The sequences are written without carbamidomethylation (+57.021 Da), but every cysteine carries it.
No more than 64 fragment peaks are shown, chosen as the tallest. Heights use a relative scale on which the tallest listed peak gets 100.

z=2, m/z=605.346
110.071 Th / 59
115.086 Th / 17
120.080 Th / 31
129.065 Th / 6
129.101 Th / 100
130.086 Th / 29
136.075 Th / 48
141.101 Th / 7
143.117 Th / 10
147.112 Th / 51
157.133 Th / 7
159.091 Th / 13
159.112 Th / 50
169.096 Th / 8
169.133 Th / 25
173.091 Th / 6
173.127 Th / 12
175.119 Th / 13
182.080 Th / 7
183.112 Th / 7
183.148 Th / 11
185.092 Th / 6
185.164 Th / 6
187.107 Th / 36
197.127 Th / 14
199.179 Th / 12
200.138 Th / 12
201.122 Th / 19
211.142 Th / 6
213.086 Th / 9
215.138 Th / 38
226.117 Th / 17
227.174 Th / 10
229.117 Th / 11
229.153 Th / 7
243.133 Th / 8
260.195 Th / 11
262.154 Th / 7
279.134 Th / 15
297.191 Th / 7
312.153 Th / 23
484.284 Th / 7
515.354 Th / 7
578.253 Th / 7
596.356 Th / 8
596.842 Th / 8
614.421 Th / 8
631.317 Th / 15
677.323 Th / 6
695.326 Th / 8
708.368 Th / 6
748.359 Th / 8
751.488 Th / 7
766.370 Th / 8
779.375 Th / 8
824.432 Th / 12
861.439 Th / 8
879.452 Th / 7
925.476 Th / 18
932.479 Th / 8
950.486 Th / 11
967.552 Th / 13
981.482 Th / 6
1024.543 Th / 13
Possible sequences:
1. ELSEHVALALK | very high, 99%
Modifications: none
Bonds covered: 7 of 10
Measured neutral mass: 1208.677 Da
Order not shown by the fragments: E1-L2, S3-H5
Identified fragments:
110.071	immonium H
129.101	y1-H2O
130.086	y1-NH3
147.112	y1
215.138	a2
243.133	b2
260.195	y2
312.153	b3-H2O
484.284	y9++
515.354	y5
578.253	b5-H2O
614.421	y6
677.323	b6-H2O
695.326	b6
748.359	b7-H2O
766.370	b7
861.439	b8-H2O
879.452	b8
932.479	b9-H2O
950.486	b9
967.552	y9

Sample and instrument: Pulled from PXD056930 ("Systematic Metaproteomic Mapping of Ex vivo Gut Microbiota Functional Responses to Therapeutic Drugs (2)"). Sample details: organism: human gut metagenome; material: feces (ex vivo cultured gut microbiota). Proteolysis: trypsin. Tandem mass spectra were obtained on Orbitrap Exploris 480 by means of HCD fragmentation.